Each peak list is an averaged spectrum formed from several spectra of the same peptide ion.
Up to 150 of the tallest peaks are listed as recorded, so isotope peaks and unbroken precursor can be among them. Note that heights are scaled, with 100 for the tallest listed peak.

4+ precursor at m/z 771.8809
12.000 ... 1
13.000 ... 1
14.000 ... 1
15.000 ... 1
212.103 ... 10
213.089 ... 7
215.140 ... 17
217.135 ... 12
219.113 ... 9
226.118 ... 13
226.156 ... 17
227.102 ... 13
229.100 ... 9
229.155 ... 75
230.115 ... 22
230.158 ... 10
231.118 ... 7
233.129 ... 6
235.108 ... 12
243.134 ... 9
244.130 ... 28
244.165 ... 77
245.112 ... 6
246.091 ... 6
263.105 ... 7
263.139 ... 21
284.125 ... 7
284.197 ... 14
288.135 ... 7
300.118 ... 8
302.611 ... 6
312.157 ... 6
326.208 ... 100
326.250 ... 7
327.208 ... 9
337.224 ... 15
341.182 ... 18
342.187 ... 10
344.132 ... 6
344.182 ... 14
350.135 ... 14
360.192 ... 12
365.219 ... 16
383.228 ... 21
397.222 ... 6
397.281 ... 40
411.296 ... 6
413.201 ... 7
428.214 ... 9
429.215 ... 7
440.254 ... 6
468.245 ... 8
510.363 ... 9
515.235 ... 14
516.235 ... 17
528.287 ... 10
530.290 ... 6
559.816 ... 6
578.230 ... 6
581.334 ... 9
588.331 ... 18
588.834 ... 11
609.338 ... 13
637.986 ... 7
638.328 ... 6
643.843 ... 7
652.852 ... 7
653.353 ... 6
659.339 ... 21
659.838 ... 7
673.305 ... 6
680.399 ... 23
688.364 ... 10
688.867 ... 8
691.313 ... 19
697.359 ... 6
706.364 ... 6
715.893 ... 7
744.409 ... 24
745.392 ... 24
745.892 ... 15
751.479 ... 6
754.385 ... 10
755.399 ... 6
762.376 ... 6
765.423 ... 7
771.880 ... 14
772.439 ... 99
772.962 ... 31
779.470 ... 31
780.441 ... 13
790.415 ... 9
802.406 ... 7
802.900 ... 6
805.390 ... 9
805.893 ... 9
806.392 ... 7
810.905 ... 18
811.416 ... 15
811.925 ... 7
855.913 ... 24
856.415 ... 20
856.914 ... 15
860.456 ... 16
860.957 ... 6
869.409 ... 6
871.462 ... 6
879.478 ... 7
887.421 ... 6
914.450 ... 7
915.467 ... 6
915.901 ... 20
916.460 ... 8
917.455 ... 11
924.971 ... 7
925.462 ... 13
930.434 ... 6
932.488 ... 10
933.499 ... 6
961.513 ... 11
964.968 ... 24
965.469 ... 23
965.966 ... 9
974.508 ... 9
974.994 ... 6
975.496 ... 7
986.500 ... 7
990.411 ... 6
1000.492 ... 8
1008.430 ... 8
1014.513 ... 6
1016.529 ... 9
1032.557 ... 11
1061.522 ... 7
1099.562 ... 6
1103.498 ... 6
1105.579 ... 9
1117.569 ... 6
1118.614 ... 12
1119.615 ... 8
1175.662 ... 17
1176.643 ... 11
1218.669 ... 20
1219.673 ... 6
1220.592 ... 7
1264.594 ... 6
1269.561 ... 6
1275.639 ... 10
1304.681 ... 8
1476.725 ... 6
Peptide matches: {"SFDPM[+15.9949]ISETLVEVMNAEGPQLHTNAIPK": "low", "SFDPMISETLVEVM[+15.9949]NAEGPQLHTNAIPK": "very low"}
Same sequence; the site is what is uncertain.
Species: Escherichia coli
Peak identities (first sequence):
mz,ion
244.165,y2
745.392,y14^2+
810.905,y15^2+
588.331,y11^2+
226.156,y2-H2O
1175.662,y11
860.456,y16^2+
745.892,y14^2+ isotope
811.416,y15^2+ isotope
771.880,precursor^4+
350.135,b3
344.182,internal ETL
925.462,y17^2+ isotope
780.441,y7
235.108,b2
1118.614,y10
588.834,y11^2+ isotope
688.364,y13^2+
974.508,y18^2+
1304.681,y12
688.867,y13^2+ isotope
916.460,y17-NH3^2+
1119.615,y10 isotope
284.125,internal EGP
643.843,y12-H2O^2+
924.971,y17^2+
975.496,y18^2+ 2nd isotope
802.406,y15-NH3^2+
811.925,y15^2+ 2nd isotope
652.852,y12^2+
860.957,y16^2+ isotope
974.994,y18^2+ isotope
559.816,y10^2+
653.353,y12^2+ isotope
802.900,y15-NH3^2+ isotope

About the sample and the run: Sample from Escherichia coli. The fragmentation method was HCD.